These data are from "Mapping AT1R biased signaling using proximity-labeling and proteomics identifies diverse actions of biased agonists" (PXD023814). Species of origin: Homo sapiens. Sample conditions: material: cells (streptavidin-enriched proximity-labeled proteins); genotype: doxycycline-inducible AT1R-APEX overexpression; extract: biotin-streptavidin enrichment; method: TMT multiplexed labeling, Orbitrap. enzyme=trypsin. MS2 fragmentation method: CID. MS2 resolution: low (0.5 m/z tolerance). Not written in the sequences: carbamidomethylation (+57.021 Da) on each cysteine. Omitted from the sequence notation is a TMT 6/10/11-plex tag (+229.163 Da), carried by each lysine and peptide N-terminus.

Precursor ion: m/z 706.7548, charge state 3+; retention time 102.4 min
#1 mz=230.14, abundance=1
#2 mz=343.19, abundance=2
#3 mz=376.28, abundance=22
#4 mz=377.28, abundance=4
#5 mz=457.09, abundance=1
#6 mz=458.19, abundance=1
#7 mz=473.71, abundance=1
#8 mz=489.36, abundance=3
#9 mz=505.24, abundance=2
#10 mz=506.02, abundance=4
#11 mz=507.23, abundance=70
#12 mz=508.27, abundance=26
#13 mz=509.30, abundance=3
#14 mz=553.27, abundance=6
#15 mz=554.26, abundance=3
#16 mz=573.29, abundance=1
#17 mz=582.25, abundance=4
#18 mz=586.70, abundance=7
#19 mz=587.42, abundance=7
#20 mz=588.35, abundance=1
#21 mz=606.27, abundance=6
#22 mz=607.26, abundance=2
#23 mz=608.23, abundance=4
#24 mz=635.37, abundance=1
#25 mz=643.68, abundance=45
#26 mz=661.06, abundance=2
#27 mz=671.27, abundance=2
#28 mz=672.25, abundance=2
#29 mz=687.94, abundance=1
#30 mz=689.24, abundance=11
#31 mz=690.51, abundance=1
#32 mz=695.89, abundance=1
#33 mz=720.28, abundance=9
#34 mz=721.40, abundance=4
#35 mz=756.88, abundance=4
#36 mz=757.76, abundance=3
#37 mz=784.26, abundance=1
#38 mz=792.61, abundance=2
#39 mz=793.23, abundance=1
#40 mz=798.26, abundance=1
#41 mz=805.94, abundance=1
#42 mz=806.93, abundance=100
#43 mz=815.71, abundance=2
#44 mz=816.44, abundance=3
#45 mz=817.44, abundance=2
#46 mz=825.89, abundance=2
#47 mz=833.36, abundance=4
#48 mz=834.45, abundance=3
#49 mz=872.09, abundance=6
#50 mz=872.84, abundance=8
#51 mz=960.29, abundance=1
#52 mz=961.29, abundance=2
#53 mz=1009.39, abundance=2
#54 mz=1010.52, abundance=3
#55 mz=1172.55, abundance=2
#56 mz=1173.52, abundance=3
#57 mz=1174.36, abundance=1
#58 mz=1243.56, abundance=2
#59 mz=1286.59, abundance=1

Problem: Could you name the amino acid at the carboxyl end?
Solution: Lysine, i.e. K.

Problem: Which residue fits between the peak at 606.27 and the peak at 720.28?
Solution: Measured gap 114.01 versus residue mass 114.04: a match to asparagine (N).

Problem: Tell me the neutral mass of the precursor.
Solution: The neutral mass is 2117.243 Da, from (m/z − 1.00728) × 3.

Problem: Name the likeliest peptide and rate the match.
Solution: IPIPLMDYILNVMK [0.99]

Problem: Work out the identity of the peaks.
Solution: 376.28: y1, 377.28: y1 M+1, 507.23: y2, 508.27: y2 M+1, 553.27: b3, 554.26: b3 M+1, 586.70: b8++, 606.27: y3, 607.26: y3 M+1, 643.68: b9++, 720.28: y4, 721.40: y4 M+1, 756.88: b11++, 806.93: b12++, 816.44: y5-NH3, 833.36: y5, 872.09: b13++, 1172.55: b8

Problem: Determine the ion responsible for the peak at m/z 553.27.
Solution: For m/z 553.27, the assignment is b3: the first 3 residues (IPI), charge 1+.

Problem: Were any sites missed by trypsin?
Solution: Zero.